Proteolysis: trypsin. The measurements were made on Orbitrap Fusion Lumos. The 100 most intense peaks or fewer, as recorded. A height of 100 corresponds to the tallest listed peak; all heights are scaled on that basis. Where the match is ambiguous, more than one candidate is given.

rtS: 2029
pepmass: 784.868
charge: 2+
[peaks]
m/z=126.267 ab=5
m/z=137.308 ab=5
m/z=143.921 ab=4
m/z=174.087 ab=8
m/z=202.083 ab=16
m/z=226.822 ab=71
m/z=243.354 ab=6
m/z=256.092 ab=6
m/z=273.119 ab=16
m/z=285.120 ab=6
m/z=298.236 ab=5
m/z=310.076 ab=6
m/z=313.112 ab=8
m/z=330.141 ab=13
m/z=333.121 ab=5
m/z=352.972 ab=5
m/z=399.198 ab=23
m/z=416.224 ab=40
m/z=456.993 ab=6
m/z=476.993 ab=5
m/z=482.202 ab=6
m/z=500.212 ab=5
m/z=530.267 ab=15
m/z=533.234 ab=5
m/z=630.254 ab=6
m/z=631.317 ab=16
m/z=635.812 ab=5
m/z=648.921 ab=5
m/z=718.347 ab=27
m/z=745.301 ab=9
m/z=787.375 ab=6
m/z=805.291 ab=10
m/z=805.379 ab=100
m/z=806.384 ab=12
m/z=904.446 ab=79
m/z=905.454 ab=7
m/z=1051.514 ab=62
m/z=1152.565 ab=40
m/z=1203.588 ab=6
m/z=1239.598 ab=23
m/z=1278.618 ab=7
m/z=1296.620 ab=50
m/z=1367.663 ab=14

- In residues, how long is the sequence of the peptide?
  Number of residues: 16.

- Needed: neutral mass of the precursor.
  A neutral mass of 1567.721 Da follows from (m/z − 1.00728) × 2.

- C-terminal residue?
  R, arginine.

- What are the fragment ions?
  y8 = 805.379; y9 = 904.446; y10 = 1051.514; y13 = 1296.620; y11 = 1152.565; y4 = 416.224; y7 = 718.347; y12 = 1239.598; y4-NH3 = 399.198; b3 = 273.119; b2 = 202.083; y6 = 631.317; y5 = 530.267; y14 = 1367.663; b4 = 330.141; y8 M+1 = 806.384; a2 = 174.087; b4-NH3 = 313.112; y13-H2O = 1278.618; y9 M+1 = 905.454; y8-H2O = 787.375; b3-NH3 = 256.092; b6-H2O = 500.212

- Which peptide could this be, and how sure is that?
  NSAGSTFVSSTNPGSR
Est. probability: 99%